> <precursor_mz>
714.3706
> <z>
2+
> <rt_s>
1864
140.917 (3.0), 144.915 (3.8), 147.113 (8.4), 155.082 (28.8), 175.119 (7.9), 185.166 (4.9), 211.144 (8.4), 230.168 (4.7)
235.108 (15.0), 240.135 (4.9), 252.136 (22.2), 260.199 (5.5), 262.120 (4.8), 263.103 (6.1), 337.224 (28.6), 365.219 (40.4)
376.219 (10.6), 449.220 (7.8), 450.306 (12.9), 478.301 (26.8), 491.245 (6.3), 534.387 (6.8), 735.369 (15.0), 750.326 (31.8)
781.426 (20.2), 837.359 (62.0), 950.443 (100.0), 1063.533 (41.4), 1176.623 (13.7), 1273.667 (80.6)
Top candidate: GPPLIISGSDDGTAK [99%]
Mods: none | Monoisotopic mass: 1426.7304 Da | Precursor error: -2.6 ppm | Cleavages seen: 9 of 14 | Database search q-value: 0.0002 | Observed mass: 1426.727 Da | Residues whose order the peaks leave open: G1-P2, G8-D10, G12-A14
Fragment ions:
y10+	950.443
y13+	1273.667
y9+	837.359
y11+	1063.533
b4+	365.219
y8+	750.326
b2+	155.082
a4+	337.224
b5+	478.301
b3+	252.136
y12+	1176.623
a5+	450.306
y4+	376.219
y1+	147.113
internal PL	211.144
y5+	491.245

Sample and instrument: Species sampled: Arabidopsis thaliana. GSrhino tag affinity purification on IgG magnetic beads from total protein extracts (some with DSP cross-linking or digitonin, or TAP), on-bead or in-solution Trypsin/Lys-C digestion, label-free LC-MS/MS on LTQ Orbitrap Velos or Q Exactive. Proteins were proteolysed with trypsin.